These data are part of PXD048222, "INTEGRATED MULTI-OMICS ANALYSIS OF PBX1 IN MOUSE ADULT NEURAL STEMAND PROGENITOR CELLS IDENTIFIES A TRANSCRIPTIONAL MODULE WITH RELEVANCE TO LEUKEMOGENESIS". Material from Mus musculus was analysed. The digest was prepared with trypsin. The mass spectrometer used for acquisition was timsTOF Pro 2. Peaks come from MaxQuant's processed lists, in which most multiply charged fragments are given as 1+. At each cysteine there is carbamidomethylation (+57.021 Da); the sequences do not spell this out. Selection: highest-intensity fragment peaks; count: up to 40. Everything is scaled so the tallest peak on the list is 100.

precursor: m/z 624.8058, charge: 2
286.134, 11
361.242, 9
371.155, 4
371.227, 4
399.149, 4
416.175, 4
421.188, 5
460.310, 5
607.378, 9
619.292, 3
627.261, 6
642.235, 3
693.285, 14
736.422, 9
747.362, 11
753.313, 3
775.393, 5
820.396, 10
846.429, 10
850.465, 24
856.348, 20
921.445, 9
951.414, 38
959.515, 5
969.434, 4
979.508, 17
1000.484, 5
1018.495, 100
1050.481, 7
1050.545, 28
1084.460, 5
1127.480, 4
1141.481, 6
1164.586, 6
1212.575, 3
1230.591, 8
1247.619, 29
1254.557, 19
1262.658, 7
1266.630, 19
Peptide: MVPTGMGASLER (strong, 90%)
PTMs: none
Chemical formula: C51H89N15O17S2
Precursor mass error: -2.5 ppm
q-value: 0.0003
Protein: Heterogeneous nuclear ribonucleoprotein M (Hnrnpm, Q9D0E1)
Location: 531-542
Protein's organism: Mus musculus
Observed mass: 1247.597 Da
Residues the ladder does not order: M1-V2, G5-R12
Assignments:
* 1018.495 = y(10)
* 820.396 = y(8)
* 921.445 = y(9)
* 1000.484 = y(10)-H2O